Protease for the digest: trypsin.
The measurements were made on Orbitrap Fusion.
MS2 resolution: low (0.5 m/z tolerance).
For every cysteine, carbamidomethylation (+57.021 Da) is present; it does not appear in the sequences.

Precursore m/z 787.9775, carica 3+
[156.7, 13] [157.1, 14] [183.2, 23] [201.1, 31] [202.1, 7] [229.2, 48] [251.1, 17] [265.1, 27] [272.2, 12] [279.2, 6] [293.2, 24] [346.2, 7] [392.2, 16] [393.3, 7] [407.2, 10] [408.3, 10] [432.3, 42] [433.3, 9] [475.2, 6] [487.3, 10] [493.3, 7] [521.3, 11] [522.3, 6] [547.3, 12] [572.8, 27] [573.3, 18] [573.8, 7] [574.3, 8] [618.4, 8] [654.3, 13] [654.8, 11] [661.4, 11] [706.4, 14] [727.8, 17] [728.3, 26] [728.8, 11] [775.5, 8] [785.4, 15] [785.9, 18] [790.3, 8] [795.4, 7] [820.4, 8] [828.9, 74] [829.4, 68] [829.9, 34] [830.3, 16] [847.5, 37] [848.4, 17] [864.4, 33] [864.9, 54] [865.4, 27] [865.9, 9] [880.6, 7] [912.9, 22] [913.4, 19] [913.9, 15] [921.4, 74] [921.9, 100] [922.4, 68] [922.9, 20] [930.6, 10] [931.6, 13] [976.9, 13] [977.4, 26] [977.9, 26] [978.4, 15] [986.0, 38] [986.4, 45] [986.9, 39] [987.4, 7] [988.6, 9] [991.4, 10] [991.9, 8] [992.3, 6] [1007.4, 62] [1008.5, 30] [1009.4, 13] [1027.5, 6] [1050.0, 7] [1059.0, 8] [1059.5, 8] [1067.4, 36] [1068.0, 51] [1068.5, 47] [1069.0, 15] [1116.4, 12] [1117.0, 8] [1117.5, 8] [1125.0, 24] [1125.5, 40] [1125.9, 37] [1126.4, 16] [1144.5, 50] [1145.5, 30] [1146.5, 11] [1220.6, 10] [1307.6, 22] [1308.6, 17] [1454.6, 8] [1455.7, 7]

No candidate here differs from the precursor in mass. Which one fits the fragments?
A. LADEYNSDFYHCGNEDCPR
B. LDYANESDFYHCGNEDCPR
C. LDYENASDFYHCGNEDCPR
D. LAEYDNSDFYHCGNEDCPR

The answer is LDYENASDFYHCGNEDCPR, option C. Tally of matched b and y ions: 16 for A, 20 for B, 23 for C and 16 for D.

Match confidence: confident
Peak assignments: y15^2 = 921.4; y13^2 = 828.9; y8 = 1007.4; y9 = 1144.5; b2 = 229.2; y3 = 432.3; y16^2 = 986.0; y7 = 847.5; y17^2 = 1067.4; y14^2 = 864.4; a2 = 201.1; y8+i = 1008.5; y9+i = 1145.5; y9^2 = 572.8; y18^2 = 1125.0; y10 = 1307.6; y11^2 = 727.8; y7+i = 848.4; y10+i = 1308.6; b3 = 392.2; y12^2 = 785.4; y1-H2O = 157.1; b6 = 706.4; y10^2 = 654.3; y4 = 547.3; y2 = 272.2; b4 = 521.3; y3+i = 433.3; y6 = 790.3; b7-H2O = 775.5; y11 = 1454.6; y11+i = 1455.7; a4 = 493.3; a9 = 1027.5